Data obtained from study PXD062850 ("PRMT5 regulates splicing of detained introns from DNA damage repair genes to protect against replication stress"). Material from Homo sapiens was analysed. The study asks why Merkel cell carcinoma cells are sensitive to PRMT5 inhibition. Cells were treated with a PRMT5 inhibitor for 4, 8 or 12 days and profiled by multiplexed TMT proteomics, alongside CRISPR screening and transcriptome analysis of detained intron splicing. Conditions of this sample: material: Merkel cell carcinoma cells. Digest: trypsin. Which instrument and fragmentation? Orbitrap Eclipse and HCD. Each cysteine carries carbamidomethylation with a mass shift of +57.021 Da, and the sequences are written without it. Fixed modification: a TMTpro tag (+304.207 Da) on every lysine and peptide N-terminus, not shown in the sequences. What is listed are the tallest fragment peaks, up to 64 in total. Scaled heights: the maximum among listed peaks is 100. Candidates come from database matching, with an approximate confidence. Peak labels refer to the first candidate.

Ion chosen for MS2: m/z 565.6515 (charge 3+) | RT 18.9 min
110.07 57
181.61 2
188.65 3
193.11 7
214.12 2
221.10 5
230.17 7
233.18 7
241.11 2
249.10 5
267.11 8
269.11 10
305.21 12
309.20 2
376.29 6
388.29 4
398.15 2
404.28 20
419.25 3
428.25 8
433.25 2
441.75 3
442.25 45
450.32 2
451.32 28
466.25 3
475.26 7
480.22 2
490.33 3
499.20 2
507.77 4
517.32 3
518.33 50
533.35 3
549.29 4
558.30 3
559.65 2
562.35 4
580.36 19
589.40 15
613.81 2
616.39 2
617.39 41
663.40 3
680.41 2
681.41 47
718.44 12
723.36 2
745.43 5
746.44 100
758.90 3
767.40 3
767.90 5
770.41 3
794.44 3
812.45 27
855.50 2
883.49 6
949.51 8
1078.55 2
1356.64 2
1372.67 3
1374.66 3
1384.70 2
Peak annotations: 451.32 y_1 | 580.36 y_2 | 681.41 y_3 | 812.45 y_4 | 949.51 y_5 | 475.26 y_5^2 | 1078.55 y_6 | 404.28 b_1 | 518.33 b_2 | 617.39 b_3 | 746.44 b_4 | 883.49 b_5 | 442.25 b_5^2 | 507.77 b_6^2 | 558.30 b_7^2 | 562.35 y_2-H2O | 663.40 y_3-H2O | 794.44 y_4-H2O | 466.25 y_5-H2O^2 | 433.25 b_5-H2O^2 | 549.29 b_7-H2O^2 | 613.81 b_8-H2O^2 | 376.29 a_1 | 490.33 a_2 | 589.40 a_3 | 718.44 a_4 | 855.50 a_5 | 559.65 precursor-H2O^3 | 214.12 int NV | 241.11 int HM-CO | 249.10 int EH-H2O | 267.11 int EH | 269.11 int HM | 398.15 int EHM | 480.22 int NVEH | 499.20 int EHMT | 110.07 imm(H) | 305.21 whole tag
Peptide: VNVEHMTEK
Confidence: 99%
Modifications: only the fixed ones
Formula: C61[13C]14H125N15[15N]4O22S
Intensity explained: 86%
Cleavages seen: 8 of 8
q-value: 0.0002
Organism: Homo sapiens
Precursor neutral mass: 1693.933 Da
Residues the ladder does not order: none